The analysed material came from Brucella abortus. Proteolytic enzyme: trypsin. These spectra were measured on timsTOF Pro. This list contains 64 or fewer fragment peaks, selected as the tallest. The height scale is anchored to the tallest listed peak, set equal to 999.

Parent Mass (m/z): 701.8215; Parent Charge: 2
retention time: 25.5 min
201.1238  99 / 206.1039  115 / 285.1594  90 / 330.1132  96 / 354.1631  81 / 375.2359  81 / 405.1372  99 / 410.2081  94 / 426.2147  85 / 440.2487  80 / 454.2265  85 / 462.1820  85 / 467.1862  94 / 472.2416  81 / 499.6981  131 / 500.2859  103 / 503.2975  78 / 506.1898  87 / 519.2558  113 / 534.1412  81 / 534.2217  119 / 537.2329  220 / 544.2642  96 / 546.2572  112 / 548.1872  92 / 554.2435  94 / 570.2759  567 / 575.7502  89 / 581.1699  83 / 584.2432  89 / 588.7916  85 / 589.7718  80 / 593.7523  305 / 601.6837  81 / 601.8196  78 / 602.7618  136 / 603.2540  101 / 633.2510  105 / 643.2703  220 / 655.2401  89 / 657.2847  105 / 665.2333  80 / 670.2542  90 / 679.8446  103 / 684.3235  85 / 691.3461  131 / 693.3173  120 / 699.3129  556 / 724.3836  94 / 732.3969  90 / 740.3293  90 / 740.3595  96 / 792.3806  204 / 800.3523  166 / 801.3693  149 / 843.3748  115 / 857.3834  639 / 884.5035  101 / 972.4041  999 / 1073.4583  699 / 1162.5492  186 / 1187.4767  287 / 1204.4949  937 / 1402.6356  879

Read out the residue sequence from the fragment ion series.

Converting the precursor at m/z 701.8215 (2+) to neutral mass gives 1401.628 Da.

From a start of water plus a proton (19.018), the y ions read from the C-terminal end:
y 570.2759: +551.2581 = a stretch that the mass alone does not identify
y 699.3129: +129.0370 = E
y 800.3523: +101.0394 = T
y 857.3834: +57.0311 = G
y 972.4041: +115.0207 = D
y 1073.4583: +101.0542 = T
y 1204.4949: +131.0366 = M
Last y ion to whole peptide (MH+): 198.14 = perhaps V + V

Sequence with mass gaps: <gap 198.14>MTDGTE<gap 551.2581>.

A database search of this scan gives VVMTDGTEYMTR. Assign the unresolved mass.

VV accounts for the 198.14 gap (calc. 198.137).
YMTR accounts for the 551.2581 gap (calc. 551.253).
Total: 1401.627 Da calculated, 1401.628 Da from the precursor.

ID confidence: 99%
Interpreted peaks:
972.4041  y8
1204.4949  y10
1402.6356  precursor
1073.4583  y9
857.3834  y7
570.2759  y4
699.3129  y5
593.7523  y10-H2O(2+)
1187.4767  y10-NH3
537.2329  y9(2+)
643.2703  y11-H2O(2+)
800.3523  y6
602.7618  y10(2+)
693.3173  precursor-NH3(2+)
546.2572  b5